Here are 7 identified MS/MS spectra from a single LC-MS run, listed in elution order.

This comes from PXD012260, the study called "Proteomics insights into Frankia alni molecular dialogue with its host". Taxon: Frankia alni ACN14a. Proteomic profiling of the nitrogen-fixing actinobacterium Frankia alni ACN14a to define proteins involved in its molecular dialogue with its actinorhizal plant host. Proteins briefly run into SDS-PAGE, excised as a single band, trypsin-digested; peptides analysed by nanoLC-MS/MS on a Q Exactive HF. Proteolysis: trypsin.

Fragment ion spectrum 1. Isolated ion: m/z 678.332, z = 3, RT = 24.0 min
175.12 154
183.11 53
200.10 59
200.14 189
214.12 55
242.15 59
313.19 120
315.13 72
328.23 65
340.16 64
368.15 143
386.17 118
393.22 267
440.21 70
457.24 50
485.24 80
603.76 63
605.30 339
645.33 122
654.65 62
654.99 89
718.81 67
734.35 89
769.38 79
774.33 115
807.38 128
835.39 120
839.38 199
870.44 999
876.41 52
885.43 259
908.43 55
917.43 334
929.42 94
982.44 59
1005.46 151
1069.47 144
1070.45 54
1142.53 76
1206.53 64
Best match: AKGVLQTEHSM(ox)TEPDAFR
ID confidence: 99%
Species: Frankia alni
Fragment ions: 175.12 [y1] | 183.11 [b2-NH3] | 200.14 [b2] | 242.15 [int. LQ] | 368.15 [int. TEH] | 393.22 [y3] | 603.76 [y10^2] | 605.30 [y5] | 654.65 [y17^3] | 654.99 [y17^3 isotope] | 718.81 [y12^2] | 734.35 [y6] | 774.33 [y13-NH3^2] | 807.38 [y14-CH4SO^2] | 835.39 [y7] | 839.38 [y14^2] | 885.43 [y16-CH4SO^2] | 908.43 [y16-H2O^2] | 917.43 [y16^2] | 982.44 [y8] | 1005.46 [y9-CH4SO] | 1069.47 [y9] | 1142.53 [y10-CH4SO] | 1206.53 [y10]

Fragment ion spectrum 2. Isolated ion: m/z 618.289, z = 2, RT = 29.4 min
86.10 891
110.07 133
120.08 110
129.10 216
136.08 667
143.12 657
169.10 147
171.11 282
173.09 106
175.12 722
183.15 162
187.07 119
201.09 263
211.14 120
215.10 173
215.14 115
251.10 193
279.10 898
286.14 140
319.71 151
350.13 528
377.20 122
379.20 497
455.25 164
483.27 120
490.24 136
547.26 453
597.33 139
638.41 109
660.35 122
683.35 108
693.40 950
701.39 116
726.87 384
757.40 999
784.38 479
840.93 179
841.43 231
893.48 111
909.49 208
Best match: YDAEPLGPAM(ox)R
ID confidence: 99%
Species: Frankia alni
Fragment ions: 86.10 [Imm-L/I] | 136.08 [Imm-Y] | 143.12 [int. LG-CO] | 169.10 [int. PA] | 171.11 [int. LG] | 173.09 [int. AE-CO] | 175.12 [y1] | 183.15 [int. PL-CO] | 187.07 [int. DA] | 201.09 [int. AE] | 211.14 [int. PL] | 251.10 [a2] | 279.10 [b2] | 350.13 [b3] | 379.20 [y7^2] | 483.27 [y5-CH4SO] | 490.24 [y4] | 547.26 [y5] | 660.35 [y6] | 693.40 [y7-CH4SO] | 757.40 [y7] | 893.48 [y9-CH4SO]

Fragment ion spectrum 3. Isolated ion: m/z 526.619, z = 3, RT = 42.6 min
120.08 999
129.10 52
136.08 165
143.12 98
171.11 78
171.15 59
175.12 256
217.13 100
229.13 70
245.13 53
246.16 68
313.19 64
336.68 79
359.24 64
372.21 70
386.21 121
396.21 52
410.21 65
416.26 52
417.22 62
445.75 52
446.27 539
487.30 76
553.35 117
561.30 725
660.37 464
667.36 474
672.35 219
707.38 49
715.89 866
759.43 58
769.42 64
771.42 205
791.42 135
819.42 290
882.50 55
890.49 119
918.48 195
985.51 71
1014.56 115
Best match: FPYRPSAVVDSIAR
ID confidence: 99%
Species: Frankia alni
Fragment ions: 120.08 [Imm-F] | 136.08 [Imm-Y] | 143.12 [int. AV-CO] | 171.11 [int. AV] | 175.12 [y1] | 217.13 [a2] | 229.13 [y2-NH3] | 245.13 [b2] | 246.16 [y2] | 359.24 [y3] | 410.21 [b7^2] | 446.27 [y4] | 561.30 [y5] | 660.37 [y6] | 667.36 [y12^2] | 672.35 [int. PYRPSA] | 707.38 [y13-NH3^2] | 715.89 [y13^2] | 759.43 [y7] | 791.42 [a7] | 819.42 [b7] | 890.49 [a8] | 918.48 [b8] | 1014.56 [y10]

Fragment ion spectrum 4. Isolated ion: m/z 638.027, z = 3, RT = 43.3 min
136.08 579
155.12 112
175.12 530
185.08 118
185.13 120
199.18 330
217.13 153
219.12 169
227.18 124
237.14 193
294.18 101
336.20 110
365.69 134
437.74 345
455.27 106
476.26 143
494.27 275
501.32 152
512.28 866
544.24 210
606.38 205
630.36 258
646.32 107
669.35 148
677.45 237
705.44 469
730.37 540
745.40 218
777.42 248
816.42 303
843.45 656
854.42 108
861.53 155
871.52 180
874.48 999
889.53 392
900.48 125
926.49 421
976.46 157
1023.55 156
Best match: RPPLAAVPSPPVPEVTER
ID confidence: 90%
Species: Frankia alni
Fragment ions: 175.12 [y1] | 237.14 [b2-NH3] | 294.18 [int. PPV] | 365.69 [y6^2] | 512.28 [y9^2] | 606.38 [b6] | 677.45 [a7] | 705.44 [b7] | 730.37 [y6] | 861.53 [a9] | 871.52 [b9-H2O] | 889.53 [b9] | 926.49 [y8] | 1023.55 [y9]
Likely co-fragmented peptide: VHVASPPGYEPFEQVVR (3+, m/z 637.66): 336.20 [b3] | 494.27 [b5] | 501.32 [y4] | 630.36 [y5] | 745.40 [b8] | 777.42 [y6] | 874.48 [y7]

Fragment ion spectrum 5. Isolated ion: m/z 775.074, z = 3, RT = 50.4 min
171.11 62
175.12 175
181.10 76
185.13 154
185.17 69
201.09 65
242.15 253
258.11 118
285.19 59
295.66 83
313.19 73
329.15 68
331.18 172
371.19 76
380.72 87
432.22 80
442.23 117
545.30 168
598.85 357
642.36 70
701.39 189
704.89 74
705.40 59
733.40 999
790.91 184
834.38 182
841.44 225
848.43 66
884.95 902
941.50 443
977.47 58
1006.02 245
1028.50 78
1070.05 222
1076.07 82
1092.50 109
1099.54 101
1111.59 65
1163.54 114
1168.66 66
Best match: ALGAEISTDGPDWIVRPAPTTR
ID confidence: 99%
Species: Frankia alni
Fragment ions: 171.11 [int. LG] | 175.12 [y1] | 185.13 [b2] | 201.09 [int. AE] | 242.15 [b3] | 258.11 [int. GAE] | 285.19 [a4] | 313.19 [b4] | 371.19 [int. LGAE] | 442.23 [b5] | 545.30 [y5] | 598.85 [y10^2] | 704.89 [y12^2] | 733.40 [y13^2] | 790.91 [y14^2] | 841.44 [b16^2] | 884.95 [y16^2] | 941.50 [y17^2] | 1006.02 [y18^2] | 1070.05 [y20^2]

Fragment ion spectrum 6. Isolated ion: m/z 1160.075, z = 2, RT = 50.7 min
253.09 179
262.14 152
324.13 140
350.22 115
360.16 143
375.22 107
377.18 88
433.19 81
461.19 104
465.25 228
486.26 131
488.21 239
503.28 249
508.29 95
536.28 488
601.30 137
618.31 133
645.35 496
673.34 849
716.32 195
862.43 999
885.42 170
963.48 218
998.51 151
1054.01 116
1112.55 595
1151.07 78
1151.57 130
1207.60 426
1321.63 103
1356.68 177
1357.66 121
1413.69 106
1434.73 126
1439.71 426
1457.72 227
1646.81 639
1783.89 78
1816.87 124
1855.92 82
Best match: VLHDAHPDLNPFTPFDQIDK
ID confidence: 99%
Species: Frankia alni
Fragment ions: 253.09 [int. HD] | 262.14 [y2] | 324.13 [int. HDA] | 350.22 [b3] | 360.16 [int. PFD] | 375.22 [y3] | 461.19 [int. HDAH] | 486.26 [y4-NH3] | 488.21 [int. PFDQ] | 503.28 [y4] | 508.29 [a5] | 536.28 [b5] | 601.30 [int. PFDQI] | 618.31 [y5] | 645.35 [a6] | 673.34 [b6] | 716.32 [int. PFDQID] | 862.43 [y7] | 885.42 [b8] | 963.48 [y8] | 998.51 [b9] | 1054.01 [y18^2] | 1112.55 [b10] | 1151.07 [prec-H2O^2] | 1151.57 [prec-NH3^2] | 1207.60 [y10] | 1356.68 [b12] | 1434.73 [y12] | 1439.71 [b13-H2O] | 1457.72 [b13] | 1646.81 [y14] | 1816.87 [b16]

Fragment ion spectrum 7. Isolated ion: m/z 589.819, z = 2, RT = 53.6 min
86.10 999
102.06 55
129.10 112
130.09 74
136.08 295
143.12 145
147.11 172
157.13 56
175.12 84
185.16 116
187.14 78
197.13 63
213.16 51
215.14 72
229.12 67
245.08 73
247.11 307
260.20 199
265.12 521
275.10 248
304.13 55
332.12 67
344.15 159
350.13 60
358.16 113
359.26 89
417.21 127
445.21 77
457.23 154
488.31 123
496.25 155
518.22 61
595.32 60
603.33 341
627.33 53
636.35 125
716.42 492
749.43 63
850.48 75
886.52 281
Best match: EYGLIDEVIK
ID confidence: 99%
Species: Frankia alni
Fragment ions: 86.10 [Imm-L/I] | 102.06 [a1] | 129.10 [y1-H2O] | 130.09 [y1-NH3] | 136.08 [Imm-Y] | 147.11 [y1] | 185.16 [int. VI-CO] | 213.16 [int. VI] | 229.12 [int. ID] | 245.08 [int. DE] | 260.20 [y2] | 265.12 [a2] | 275.10 [b2-H2O] | 332.12 [b3-H2O] | 344.15 [int. DEV] | 350.13 [b3] | 358.16 [int. IDE] | 359.26 [y3] | 445.21 [b4-H2O] | 457.23 [int. IDEV] | 488.31 [y4] | 603.33 [y5] | 716.42 [y6] | 886.52 [y8]